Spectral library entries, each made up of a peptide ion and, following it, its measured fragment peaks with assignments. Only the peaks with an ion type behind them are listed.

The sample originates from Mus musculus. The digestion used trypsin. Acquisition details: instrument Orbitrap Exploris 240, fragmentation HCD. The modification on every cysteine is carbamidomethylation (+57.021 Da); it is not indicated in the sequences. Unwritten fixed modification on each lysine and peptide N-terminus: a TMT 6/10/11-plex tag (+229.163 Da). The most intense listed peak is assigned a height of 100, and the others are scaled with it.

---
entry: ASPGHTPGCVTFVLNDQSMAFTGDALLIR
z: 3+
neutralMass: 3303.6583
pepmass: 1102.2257
mz: [110.071,175.119,230.170,315.112,388.239,390.713,542.313,547.766,585.407,597.300,638.818,647.824,651.378,679.372,712.353,721.357,721.859,752.424,770.892,780.419,858.503,1005.573,1076.608,1207.652,1294.682,1422.737,1537.766,1651.807,1764.894,1765.894]
int: [20,30,17,25,22,22,21,37,58,32,100,23,19,59,34,19,20,26,20,96,22,30,31,21,29,20,17,23,15,19]
annotation: ["imm. H","y1","whole tag","PGC internal","b2","b6^2+","b4","b9^2+","y5","b10^2+","b11-18^2+","b11^2+","a5","b5","b12-18^2+","b12^2+","b12^2+ iso1","a6","b13^2+","b6","y8","y9","y10","y11","y12","y13","y14","y15","y16","y16 iso1"]
Confidence in the match: 99%

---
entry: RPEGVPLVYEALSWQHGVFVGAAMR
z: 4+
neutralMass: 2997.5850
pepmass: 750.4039
mz: [110.071,120.081,136.076,159.091,175.119,230.170,293.113,364.150,384.732,433.258,489.800,505.255,522.773,539.334,604.324,620.866,685.387,720.905,740.461,768.456,777.448,811.956,820.962,850.458,907.481,950.597,978.599,1044.540,1077.661,1172.600]
int: [100,21,35,50,17,17,10,9,11,26,40,18,20,59,18,28,70,65,16,17,17,19,19,17,82,9,15,48,15,18]
annotation: ["imm. H","imm. F","imm. Y","imm. W","y1","whole tag","YE internal","YEA internal","b5^2+","b6^2+","b7^2+","y5","y10^2+","b8^2+","y6","b9^2+","b10^2+","b11^2+","a5","b5","b12^2+","b13-18^2+","b13^2+","y8","y9","a7","b7","y10","b8","y11"]
Confidence in the match: 99%